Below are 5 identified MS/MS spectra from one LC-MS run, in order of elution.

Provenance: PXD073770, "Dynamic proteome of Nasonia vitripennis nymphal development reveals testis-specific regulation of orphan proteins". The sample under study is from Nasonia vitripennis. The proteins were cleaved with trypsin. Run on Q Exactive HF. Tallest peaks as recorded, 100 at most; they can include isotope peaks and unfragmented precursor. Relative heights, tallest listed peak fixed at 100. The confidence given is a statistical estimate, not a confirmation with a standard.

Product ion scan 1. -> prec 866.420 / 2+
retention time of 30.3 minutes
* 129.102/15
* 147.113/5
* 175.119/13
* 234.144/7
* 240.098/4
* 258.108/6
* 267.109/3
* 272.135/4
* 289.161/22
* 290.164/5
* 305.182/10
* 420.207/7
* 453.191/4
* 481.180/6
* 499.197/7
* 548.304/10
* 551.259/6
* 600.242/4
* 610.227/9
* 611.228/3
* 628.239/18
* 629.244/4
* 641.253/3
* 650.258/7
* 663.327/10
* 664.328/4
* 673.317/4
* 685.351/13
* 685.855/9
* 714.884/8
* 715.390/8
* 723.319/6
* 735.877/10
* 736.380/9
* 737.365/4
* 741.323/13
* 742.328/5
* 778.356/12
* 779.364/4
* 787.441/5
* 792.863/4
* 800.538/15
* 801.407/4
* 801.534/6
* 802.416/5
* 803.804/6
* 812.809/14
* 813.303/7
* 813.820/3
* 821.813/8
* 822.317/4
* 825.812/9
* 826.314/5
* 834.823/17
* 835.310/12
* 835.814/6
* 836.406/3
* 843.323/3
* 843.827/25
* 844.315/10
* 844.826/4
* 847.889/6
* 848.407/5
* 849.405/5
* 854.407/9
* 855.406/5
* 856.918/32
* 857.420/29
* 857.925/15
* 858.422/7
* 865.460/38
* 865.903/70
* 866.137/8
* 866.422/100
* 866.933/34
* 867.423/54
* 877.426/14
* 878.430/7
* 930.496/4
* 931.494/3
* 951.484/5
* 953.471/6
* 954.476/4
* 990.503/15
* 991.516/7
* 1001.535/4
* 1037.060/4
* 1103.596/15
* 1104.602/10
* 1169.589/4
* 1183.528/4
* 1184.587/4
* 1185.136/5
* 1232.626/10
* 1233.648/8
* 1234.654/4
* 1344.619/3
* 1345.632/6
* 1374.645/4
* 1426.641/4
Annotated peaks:
| m/z | ion |
|---|---|
| 129.102 | y1-H2O |
| 147.113 | y1 |
| 234.144 | y2 |
| 267.109 | internal-HE |
| 305.182 | y3 |
| 420.207 | y4 |
| 499.197 | b4 |
| 548.304 | y5 |
| 600.242 | a5 |
| 610.227 | b5-H2O |
| 611.228 | b5-H2O isotope |
| 628.239 | b5 |
| 629.244 | b5 isotope |
| 663.327 | y6 |
| 664.328 | y6 isotope |
| 685.351 | y12++ |
| 685.855 | y12++ isotope |
| 723.319 | b6-H2O |
| 735.877 | y13++ |
| 736.380 | y13++ isotope |
| 741.323 | b6 |
| 742.328 | b6 isotope |
| 778.356 | y7 |
| 779.364 | y7 isotope |
| 792.863 | b14++ |
| 854.407 | b7 |
| 855.406 | b7 isotope |
| 856.918 | prec-H2O++ |
| 857.420 | prec-H2O++ isotope |
| 857.925 | prec-H2O++ 2nd isotope |
| 858.422 | prec-H2O++ 3rd isotope |
| 877.426 | y8 |
| 878.430 | y8 isotope |
| 953.471 | b8 |
| 954.476 | b8 isotope |
| 990.503 | y9 |
| 1103.596 | y10 |
| 1104.602 | y10 isotope |
| 1183.528 | b10 |
| 1232.626 | y11 |
| 1426.641 | b12 |
Ranked matches: {"EMTHELLVDDKDASK via the M+1 peak": "confident, 99%"}
Molecular formula: C72H119N19O28S; Theoretical neutral mass: 1729.8193 Da; Measured neutral mass: 1730.825 Da (M+1 peak); Order not fixed by the main ion series: E1-M2

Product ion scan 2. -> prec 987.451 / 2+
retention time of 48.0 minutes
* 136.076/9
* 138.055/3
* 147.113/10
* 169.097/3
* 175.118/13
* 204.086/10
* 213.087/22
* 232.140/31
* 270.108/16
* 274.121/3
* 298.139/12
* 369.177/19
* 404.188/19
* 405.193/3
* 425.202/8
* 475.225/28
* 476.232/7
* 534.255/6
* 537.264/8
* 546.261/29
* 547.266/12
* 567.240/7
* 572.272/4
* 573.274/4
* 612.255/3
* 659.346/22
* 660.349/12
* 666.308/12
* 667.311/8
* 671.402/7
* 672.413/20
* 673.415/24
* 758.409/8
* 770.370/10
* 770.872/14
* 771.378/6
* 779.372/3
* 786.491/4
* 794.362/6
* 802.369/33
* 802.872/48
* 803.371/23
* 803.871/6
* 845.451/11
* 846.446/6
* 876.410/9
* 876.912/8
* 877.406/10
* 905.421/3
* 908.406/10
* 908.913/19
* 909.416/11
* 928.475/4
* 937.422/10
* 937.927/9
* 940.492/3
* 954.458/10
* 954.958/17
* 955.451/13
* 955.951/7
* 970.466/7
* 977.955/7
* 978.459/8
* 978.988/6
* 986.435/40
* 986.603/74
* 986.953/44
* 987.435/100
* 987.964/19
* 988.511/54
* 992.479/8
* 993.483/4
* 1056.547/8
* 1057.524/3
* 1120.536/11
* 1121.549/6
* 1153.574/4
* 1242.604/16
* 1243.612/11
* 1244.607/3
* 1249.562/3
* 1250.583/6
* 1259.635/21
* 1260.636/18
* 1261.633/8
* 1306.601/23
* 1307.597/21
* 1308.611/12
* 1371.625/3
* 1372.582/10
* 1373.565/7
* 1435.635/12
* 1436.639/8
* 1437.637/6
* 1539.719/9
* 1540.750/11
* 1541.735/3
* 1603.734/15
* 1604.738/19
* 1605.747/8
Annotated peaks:
| m/z | ion |
|---|---|
| 175.118 | y1 |
| 232.140 | y2 |
| 270.108 | internal-GPD |
| 298.139 | internal-PAE |
| 369.177 | b4 |
| 404.188 | y4 |
| 405.193 | y4 isotope |
| 475.225 | y5 |
| 476.232 | y5 isotope |
| 537.264 | b6 |
| 546.261 | y6 |
| 547.266 | y6 isotope |
| 567.240 | internal-PDPAEG |
| 659.346 | y7 |
| 660.349 | y7 isotope |
| 666.308 | b7 |
| 667.311 | b7 isotope |
| 758.409 | y8 |
| 770.370 | y16-CH4SO++ |
| 770.872 | y16-CH4SO++ isotope |
| 771.378 | y16-CH4SO++ 2nd isotope |
| 802.369 | y16++ |
| 802.872 | y16++ isotope |
| 803.371 | y16++ 2nd isotope |
| 803.871 | y16++ 3rd isotope |
| 845.451 | y9 |
| 876.410 | y18-CH4SO++ |
| 876.912 | y18-CH4SO++ isotope |
| 908.406 | y18++ |
| 908.913 | y18++ isotope |
| 909.416 | y18++ 2nd isotope |
| 954.458 | prec-CH4SO++ |
| 954.958 | prec-CH4SO++ isotope |
| 955.451 | prec-CH4SO++ 2nd isotope |
| 955.951 | prec-CH4SO++ 3rd isotope |
| 992.479 | y10 |
| 993.483 | y10 isotope |
| 1120.536 | y11 |
| 1121.549 | y11 isotope |
| 1242.604 | y13-CH4SO |
| 1243.612 | y13-CH4SO isotope |
| 1244.607 | y13-CH4SO 2nd isotope |
| 1249.562 | b13-CH4SO |
| 1306.601 | y13 |
| 1307.597 | y13 isotope |
| 1308.611 | y13 2nd isotope |
| 1435.635 | y14 |
| 1436.639 | y14 isotope |
| 1437.637 | y14 2nd isotope |
| 1603.734 | y16 |
| 1604.738 | y16 isotope |
| 1605.747 | y16 2nd isotope |
Ranked matches: {"VGPDPAEGEQM(+15.99)SVLAAGDGR via the M+2 peak": "fairly confident, 90%"}
Molecular formula: C80H130N24O32S; Theoretical neutral mass: 1970.9004 Da; Measured neutral mass: 1972.887 Da (M+2 peak); Order not fixed by the main ion series: V1-G2, P3-D4, P5-A6, G8-E9, G17-D18

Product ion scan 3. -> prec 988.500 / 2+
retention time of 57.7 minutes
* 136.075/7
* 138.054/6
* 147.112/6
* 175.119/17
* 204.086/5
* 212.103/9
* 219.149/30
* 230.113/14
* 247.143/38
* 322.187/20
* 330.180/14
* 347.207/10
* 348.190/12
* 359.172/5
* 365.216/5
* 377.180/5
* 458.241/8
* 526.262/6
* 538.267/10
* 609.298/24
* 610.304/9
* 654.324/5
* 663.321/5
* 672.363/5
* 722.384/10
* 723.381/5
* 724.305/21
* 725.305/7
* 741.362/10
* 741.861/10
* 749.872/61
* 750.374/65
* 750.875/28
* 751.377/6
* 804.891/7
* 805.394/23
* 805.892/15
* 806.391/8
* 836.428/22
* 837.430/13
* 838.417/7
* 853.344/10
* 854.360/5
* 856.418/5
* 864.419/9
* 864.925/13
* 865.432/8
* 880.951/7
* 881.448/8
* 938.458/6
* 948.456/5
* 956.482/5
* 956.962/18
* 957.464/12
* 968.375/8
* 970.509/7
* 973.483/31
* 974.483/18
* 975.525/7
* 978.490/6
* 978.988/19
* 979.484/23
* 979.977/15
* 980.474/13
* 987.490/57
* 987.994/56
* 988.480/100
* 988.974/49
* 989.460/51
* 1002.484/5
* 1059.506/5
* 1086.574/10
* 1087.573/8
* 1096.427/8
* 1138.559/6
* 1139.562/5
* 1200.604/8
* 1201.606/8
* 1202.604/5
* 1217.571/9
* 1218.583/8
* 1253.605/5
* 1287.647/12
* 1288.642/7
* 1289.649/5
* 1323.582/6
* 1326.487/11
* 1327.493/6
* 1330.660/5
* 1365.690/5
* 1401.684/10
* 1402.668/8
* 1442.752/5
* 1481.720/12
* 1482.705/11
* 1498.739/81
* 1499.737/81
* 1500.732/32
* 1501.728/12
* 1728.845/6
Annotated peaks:
| m/z | ion |
|---|---|
| 175.119 | y1 |
| 212.103 | internal-PN |
| 219.149 | a2 |
| 230.113 | internal-TQ |
| 247.143 | b2 |
| 322.187 | y2 |
| 330.180 | b3-H2O |
| 348.190 | b3 |
| 359.172 | internal-FTQ-H2O |
| 377.180 | internal-FTQ |
| 458.241 | b4-H2O |
| 526.262 | internal-PNSNL |
| 538.267 | y4 |
| 609.298 | y5 |
| 610.304 | y5 isotope |
| 663.321 | internal-PNSNLH |
| 722.384 | y6 |
| 723.381 | y6 isotope |
| 741.362 | y13-NH3++ |
| 741.861 | y13-NH3++ isotope |
| 749.872 | y13++ |
| 750.374 | y13++ isotope |
| 750.875 | y13++ 2nd isotope |
| 751.377 | y13++ 3rd isotope |
| 804.891 | y14-H2O++ |
| 805.394 | y14-NH3++ |
| 805.892 | y14-NH3++ isotope |
| 806.391 | y14-NH3++ 2nd isotope |
| 836.428 | y7 |
| 837.430 | y7 isotope |
| 864.419 | y15++ |
| 864.925 | y15++ isotope |
| 865.432 | y15++ 2nd isotope |
| 973.483 | y8 |
| 974.483 | y8 isotope |
| 978.490 | prec-H2O++ |
| 978.988 | prec-NH3++ |
| 979.484 | prec-NH3++ isotope |
| 979.977 | prec-NH3++ 2nd isotope |
| 980.474 | prec-NH3++ 3rd isotope |
| 987.490 | prec++ |
| 987.994 | prec++ isotope |
| 1086.574 | y9 |
| 1087.573 | y9 isotope |
| 1138.559 | b10 |
| 1139.562 | b10 isotope |
| 1200.604 | y10 |
| 1201.606 | y10 isotope |
| 1202.604 | y10 2nd isotope |
| 1287.647 | y11 |
| 1288.642 | y11 isotope |
| 1289.649 | y11 2nd isotope |
| 1365.690 | b12 |
| 1401.684 | y12 |
| 1481.720 | y13-NH3 |
| 1498.739 | y13 |
| 1499.737 | y13 isotope |
| 1500.732 | y13 2nd isotope |
| 1501.728 | y13 3rd isotope |
Ranked matches: {"VFTQPNSNLHNIASEFR via the M+2 peak": "confident, 99%"}
Molecular formula: C87H132N26O27; Theoretical neutral mass: 1972.9755 Da; Measured neutral mass: 1974.985 Da (M+2 peak); Order not fixed by the main ion series: V1-F2, S14-E15

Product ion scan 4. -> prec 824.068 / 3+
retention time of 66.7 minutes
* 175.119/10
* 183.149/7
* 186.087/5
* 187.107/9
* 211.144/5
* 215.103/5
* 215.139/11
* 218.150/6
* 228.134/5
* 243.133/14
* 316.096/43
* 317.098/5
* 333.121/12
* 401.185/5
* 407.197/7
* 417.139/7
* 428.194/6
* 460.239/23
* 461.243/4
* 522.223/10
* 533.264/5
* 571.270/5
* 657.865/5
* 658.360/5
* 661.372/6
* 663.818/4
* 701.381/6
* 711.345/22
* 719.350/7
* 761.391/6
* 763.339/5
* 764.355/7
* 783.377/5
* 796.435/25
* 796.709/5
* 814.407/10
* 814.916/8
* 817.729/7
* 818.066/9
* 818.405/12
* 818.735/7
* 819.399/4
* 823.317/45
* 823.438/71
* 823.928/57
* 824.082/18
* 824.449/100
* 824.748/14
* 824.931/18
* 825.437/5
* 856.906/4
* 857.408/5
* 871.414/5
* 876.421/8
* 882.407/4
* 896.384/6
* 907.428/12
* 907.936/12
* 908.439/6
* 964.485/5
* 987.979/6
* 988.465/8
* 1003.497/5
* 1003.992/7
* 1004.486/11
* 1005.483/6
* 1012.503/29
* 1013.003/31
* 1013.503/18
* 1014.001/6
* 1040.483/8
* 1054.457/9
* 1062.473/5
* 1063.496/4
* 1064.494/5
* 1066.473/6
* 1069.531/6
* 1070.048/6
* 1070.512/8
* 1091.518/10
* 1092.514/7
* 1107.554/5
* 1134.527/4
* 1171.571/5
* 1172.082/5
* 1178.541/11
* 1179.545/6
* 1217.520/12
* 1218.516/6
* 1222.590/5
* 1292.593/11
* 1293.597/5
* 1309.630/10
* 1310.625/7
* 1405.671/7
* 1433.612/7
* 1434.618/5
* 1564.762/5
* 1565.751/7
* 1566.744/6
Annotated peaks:
| m/z | ion |
|---|---|
| 186.087 | b2 |
| 316.096 | b3-NH3 |
| 317.098 | b3-NH3 isotope |
| 333.121 | b3 |
| 428.194 | b4-H2O |
| 460.239 | y4 |
| 461.243 | y4 isotope |
| 571.270 | y5-NH3 |
| 701.381 | y6 |
| 783.377 | y14++ |
| 817.729 | prec-H2O+++ |
| 818.066 | prec-H2O+++ isotope |
| 818.405 | prec-H2O+++ 2nd isotope |
| 818.735 | prec-H2O+++ 3rd isotope |
| 856.906 | y15++ |
| 857.408 | y15++ isotope |
| 907.428 | y16++ |
| 907.936 | y16++ isotope |
| 908.439 | y16++ 2nd isotope |
| 1003.497 | y18-H2O++ |
| 1003.992 | y18-NH3++ |
| 1004.486 | y18-NH3++ isotope |
| 1012.503 | y18++ |
| 1013.003 | y18++ isotope |
| 1013.503 | y18++ 2nd isotope |
| 1014.001 | y18++ 3rd isotope |
| 1107.554 | y9 |
| 1222.590 | y10 |
| 1292.593 | y11-NH3 |
| 1293.597 | y11-NH3 isotope |
| 1309.630 | y11 |
| 1310.625 | y11 isotope |
| 1565.751 | y14 |
| 1566.744 | y14 isotope |
Ranked matches: {"QGM(+15.99)LPLTFANASDYDKIQPTDK via the M+1 peak": "confident, 99%"}
Molecular formula: C108H169N27O37S; Theoretical neutral mass: 2468.1893 Da; Measured neutral mass: 2469.182 Da (M+1 peak); Order not fixed by the main ion series: Q1-G2, P5-L6, A9-A11, Y14-K16, I17-Q18, P19-K22

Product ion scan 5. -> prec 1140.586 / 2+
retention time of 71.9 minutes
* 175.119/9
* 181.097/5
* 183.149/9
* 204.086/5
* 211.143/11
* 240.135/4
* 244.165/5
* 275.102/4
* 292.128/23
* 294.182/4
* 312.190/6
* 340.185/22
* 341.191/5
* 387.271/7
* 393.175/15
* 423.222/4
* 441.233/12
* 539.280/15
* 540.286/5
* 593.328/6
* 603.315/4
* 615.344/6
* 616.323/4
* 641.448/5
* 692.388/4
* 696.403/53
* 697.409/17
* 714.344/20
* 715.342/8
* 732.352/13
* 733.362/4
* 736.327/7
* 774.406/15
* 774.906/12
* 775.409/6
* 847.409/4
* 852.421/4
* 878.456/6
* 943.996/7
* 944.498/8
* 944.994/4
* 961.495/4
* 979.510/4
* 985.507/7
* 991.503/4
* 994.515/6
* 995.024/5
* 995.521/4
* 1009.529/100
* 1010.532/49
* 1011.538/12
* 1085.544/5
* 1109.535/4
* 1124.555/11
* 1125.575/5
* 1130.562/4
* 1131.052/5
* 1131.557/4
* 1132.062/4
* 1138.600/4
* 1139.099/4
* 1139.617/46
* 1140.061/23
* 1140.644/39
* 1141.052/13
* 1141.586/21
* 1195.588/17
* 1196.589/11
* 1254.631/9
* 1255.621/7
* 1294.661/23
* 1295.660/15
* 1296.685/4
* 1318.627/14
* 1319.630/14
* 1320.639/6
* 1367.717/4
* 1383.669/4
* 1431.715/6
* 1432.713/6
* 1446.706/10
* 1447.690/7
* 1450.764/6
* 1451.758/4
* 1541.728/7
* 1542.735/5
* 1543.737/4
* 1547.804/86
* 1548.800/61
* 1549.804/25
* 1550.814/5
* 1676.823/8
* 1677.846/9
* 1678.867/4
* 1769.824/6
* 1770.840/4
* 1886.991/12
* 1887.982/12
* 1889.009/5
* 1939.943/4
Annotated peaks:
| m/z | ion |
|---|---|
| 175.119 | y1 |
| 183.149 | internal-PI-CO |
| 211.143 | internal-PI |
| 275.102 | b2-NH3 |
| 292.128 | b2 |
| 294.182 | internal-TPI-H2O |
| 312.190 | internal-TPI |
| 340.185 | internal-PIE |
| 341.191 | internal-PIE isotope |
| 387.271 | y3 |
| 393.175 | b3 |
| 441.233 | internal-TPIE |
| 539.280 | internal-PGVVAD |
| 540.286 | internal-PGVVAD isotope |
| 593.328 | internal-PIEPGV |
| 603.315 | b5 |
| 696.403 | y6 |
| 697.409 | y6 isotope |
| 714.344 | b6-H2O |
| 715.342 | b6-H2O isotope |
| 732.352 | b6 |
| 733.362 | b6 isotope |
| 774.406 | y15++ |
| 774.906 | y15++ isotope |
| 775.409 | y15++ 2nd isotope |
| 943.996 | y18++ |
| 944.498 | y18++ isotope |
| 944.994 | y18++ 2nd isotope |
| 985.507 | b9 |
| 994.515 | y19++ |
| 995.024 | y19++ isotope |
| 995.521 | y19++ 2nd isotope |
| 1009.529 | y9 |
| 1010.532 | y9 isotope |
| 1011.538 | y9 2nd isotope |
| 1124.555 | y10 |
| 1195.588 | y11 |
| 1196.589 | y11 isotope |
| 1294.661 | y12 |
| 1295.660 | y12 isotope |
| 1450.764 | y14 |
| 1451.758 | y14 isotope |
| 1547.804 | y15 |
| 1548.800 | y15 isotope |
| 1549.804 | y15 2nd isotope |
| 1550.814 | y15 3rd isotope |
| 1886.991 | y18 |
| 1887.982 | y18 isotope |
Ranked matches: {"YQTPIEPGVVADPSEPPDVIR via the M+1 peak": "confident, 99%"}
Molecular formula: C102H159N25O34; Theoretical neutral mass: 2278.1481 Da; Measured neutral mass: 2279.157 Da (M+1 peak); Order not fixed by the main ion series: Y1-Q2, P4-I5, G8-V9, P13-E15, P16-D18, V19-I20